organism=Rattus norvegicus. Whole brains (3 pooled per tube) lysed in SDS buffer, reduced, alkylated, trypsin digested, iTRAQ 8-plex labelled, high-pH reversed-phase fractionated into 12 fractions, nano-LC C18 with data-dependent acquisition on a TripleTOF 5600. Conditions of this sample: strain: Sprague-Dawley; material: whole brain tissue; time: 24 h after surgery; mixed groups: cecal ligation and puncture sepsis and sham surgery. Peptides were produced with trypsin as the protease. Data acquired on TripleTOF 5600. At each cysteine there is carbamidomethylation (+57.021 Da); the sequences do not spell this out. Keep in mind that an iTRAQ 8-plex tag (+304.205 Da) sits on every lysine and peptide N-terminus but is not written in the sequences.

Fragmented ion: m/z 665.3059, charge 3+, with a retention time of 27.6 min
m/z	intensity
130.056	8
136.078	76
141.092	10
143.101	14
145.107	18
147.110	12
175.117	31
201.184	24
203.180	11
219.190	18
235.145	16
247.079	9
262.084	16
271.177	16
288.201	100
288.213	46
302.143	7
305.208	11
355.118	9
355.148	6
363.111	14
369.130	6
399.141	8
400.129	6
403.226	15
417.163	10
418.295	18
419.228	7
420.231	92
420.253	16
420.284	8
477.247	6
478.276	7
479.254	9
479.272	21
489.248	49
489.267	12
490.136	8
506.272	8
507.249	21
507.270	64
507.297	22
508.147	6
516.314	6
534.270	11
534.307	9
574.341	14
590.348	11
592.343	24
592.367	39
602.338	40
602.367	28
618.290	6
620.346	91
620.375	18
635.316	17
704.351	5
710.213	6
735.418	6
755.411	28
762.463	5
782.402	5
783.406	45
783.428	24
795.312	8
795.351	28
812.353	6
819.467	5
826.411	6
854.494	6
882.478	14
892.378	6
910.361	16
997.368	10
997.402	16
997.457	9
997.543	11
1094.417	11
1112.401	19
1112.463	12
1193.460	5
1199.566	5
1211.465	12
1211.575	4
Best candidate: DSLYVDSDCTMDIR
Posterior probability: 99%
PTMs: only the fixed ones
Theoretical neutral mass: 1992.9075 Da
Share of listed intensity explained: 52%
Bond coverage: 13 of 13
Protein match: Profilin-2 (Pfn2, Q9EPC6)
Protein positions: 76-89
Organism: Rattus norvegicus
Observed mass: 1992.896 Da
Annotation:
y2+ 288.20
b1+ 420.23
b3+ 620.35
imm(Y) 136.08
b2+ 507.27
b3-H2O+ 602.34
a3+ 592.37
y1+ 175.12
y6+ 795.35
b4+ 783.43
a2+ 479.27
y5+ 635.32
y2-NH3+ 271.18
y7+ 910.36
y8+ 997.40
int(CT) 262.08
y3+ 403.23
b5+ 882.48
b2-H2O+ 489.27
cleaved tag 305.21
y9-H2O+ 1094.42
y4+ 534.27
prec++ 997.46
y5-NH3+ 618.29
int(DCTM) 508.15
y7-H2O+ 892.38
y10-H2O+ 1193.46
b8+ 1199.57